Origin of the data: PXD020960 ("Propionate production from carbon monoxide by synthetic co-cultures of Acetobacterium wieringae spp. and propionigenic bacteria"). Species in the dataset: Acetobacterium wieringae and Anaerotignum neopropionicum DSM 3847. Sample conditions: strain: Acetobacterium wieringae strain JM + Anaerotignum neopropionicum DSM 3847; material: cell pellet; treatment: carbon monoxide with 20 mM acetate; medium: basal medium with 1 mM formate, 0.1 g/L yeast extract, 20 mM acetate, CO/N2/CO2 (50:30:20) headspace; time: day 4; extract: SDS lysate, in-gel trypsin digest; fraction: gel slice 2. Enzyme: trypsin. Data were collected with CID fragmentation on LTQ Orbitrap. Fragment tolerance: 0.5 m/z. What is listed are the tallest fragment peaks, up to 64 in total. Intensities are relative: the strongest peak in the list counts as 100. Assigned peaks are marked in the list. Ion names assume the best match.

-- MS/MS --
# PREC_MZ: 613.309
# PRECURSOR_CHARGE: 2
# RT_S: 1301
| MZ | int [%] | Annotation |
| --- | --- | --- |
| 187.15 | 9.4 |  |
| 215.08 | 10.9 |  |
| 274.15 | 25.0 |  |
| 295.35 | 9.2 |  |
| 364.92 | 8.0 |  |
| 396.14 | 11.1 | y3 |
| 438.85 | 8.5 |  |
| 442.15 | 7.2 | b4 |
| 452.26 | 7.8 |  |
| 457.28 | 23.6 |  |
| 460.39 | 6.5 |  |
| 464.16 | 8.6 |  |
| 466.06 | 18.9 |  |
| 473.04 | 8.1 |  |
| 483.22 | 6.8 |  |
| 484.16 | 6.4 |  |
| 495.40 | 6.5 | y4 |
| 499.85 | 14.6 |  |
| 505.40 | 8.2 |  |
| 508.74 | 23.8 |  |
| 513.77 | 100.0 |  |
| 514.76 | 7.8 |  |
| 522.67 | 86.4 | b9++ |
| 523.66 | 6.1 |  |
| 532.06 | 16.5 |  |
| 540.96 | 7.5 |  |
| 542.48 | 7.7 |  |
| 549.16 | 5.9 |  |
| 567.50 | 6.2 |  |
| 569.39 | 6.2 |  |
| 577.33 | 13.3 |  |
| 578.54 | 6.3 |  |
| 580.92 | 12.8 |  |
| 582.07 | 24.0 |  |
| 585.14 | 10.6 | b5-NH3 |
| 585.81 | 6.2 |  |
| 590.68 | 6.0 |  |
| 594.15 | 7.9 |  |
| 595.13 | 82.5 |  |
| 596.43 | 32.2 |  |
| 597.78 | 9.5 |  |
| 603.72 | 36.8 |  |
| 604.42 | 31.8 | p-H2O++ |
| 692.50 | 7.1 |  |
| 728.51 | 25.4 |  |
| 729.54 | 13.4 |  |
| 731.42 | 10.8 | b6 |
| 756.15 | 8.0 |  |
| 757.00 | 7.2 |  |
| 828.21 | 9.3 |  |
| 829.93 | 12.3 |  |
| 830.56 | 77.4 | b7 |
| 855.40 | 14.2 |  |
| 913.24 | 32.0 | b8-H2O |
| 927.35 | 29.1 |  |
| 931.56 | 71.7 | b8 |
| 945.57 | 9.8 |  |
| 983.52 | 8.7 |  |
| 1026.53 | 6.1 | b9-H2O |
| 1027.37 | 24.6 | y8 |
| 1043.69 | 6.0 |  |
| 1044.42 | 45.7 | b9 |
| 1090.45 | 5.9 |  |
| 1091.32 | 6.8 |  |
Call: VVDKC[+57.0215]EVTIY
Confidence: 99%
Not ruled out: none
Modified residues: carbamidomethylation on C5 | Elemental formula: C54H88N12O18S | Theoretical neutral mass: 1224.6060 Da | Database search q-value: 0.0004 | Termini: one end was not made by the enzyme